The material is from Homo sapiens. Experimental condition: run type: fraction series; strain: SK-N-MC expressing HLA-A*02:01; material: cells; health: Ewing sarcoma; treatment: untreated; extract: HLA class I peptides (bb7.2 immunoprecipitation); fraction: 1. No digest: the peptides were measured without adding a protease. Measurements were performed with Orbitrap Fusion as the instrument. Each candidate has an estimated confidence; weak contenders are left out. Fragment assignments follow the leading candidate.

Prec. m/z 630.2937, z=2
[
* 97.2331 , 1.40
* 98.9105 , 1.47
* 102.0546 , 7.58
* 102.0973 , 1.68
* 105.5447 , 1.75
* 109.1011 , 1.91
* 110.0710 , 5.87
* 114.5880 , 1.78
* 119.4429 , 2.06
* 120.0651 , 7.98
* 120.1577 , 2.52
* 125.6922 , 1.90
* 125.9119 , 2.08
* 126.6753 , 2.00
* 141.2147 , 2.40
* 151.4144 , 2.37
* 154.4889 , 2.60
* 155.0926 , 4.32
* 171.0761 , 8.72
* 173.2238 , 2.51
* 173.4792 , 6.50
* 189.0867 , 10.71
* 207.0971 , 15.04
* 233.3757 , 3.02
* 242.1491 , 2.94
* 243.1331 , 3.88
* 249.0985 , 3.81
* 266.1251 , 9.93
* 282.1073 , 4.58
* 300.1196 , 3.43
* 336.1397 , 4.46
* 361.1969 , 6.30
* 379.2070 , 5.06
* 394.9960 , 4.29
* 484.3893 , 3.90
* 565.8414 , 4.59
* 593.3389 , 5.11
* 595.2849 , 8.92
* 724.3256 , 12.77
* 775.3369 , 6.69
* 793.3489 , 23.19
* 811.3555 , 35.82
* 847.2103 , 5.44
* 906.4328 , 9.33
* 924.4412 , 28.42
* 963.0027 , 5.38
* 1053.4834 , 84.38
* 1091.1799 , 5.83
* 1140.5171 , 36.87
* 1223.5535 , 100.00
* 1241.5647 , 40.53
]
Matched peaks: 1053.4834 -> b9, 1140.5171 -> b10, 811.3555 -> b7, 924.4412 -> b8, 793.3489 -> b7-H2O, 207.0971 -> y2, 724.3256 -> b6, 189.0867 -> y2-H2O, 266.1251 -> b2, 906.4328 -> b8-H2O, 595.2849 -> b5, 120.0651 -> y1, 102.0546 -> y1-H2O, 361.1969 -> b3-H2O, 110.0710 -> imm. H, 379.2070 -> b3, 336.1397 -> y3, 243.1331 -> internal-LE, 249.0985 -> b2-NH3, 242.1491 -> internal-QI
Best match: HQITDESLEST
P(correct): 99%
Molecular formula: C51H82N14O23
Calculated mass: 1258.5677 Da
Matched intensity: 57%
Backbone bonds with an ion: 8 of 10
From protein: Synaptosomal-associated protein 23 (SNAP23, O00161)
Position in protein: 14-24
Observed mass: 1258.573 Da